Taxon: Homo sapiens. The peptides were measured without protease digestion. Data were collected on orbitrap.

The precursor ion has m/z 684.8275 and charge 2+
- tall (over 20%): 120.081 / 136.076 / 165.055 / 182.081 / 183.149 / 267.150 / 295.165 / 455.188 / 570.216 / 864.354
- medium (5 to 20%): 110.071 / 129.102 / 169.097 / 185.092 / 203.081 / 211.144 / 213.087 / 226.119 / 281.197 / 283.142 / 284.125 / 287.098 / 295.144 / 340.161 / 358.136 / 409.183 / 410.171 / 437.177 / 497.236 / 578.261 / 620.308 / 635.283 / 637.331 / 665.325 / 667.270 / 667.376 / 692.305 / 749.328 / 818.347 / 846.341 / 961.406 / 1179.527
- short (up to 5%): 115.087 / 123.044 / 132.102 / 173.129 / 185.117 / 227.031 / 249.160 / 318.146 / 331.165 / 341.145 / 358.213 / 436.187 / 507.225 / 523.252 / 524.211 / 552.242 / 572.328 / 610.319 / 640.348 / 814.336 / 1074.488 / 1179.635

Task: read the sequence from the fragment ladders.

The precursor has m/z 684.8275 and charge 2+, which gives a neutral mass of 1367.640 Da.

For the b series, read from the N-terminus and start from a proton (1.007):
b2 295.144: +294.137 = possibly F + F
b3 410.171: +115.027 = D
b4 507.225: +97.054 = P
b5 578.261: +71.036 = A
b6 635.283: +57.022 = G
b7 692.305: +57.022 = G
b8 749.328: +57.023 = G
b9 864.354: +115.026 = D
b10 961.406: +97.052 = P
b11 1074.488: +113.082 = L/I
How far from the last b ion to MH+ minus water? 276.15 = a gap, perhaps L/I + Y

What the steps support is {294.137}DPAGGGDPL{276.15}; they leave the rest open. Mass does not tell L from I, so L stands for either.

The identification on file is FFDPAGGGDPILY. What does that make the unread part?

FF accounts for the 294.137 gap (calc. 294.137).
LY accounts for the 276.15 gap (calc. 276.147).
Whole peptide: calculated 1367.640 Da, measured 1367.640.

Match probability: 0.99
Peaks accounted for:
182.081 → y1
295.165 → y2
295.144 → b2
410.171 → b3
507.225 → b4
578.261 → b5
635.283 → b6
692.305 → b7
749.328 → b8
864.354 → b9
961.406 → b10
1074.488 → b11
846.341 → b9-H2O
267.150 → a2
169.097 → internal PA
183.149 → internal PI-CO
185.092 → internal DP-CO
211.144 → internal PI
213.087 → internal DP
226.119 → internal PAG
283.142 → internal PAGG
284.125 → internal DPA
287.098 → internal GGGD
340.161 → internal PAGGG
341.145 → internal DPAG
455.188 → internal PAGGGD
120.081 → imm. F
136.076 → imm. Y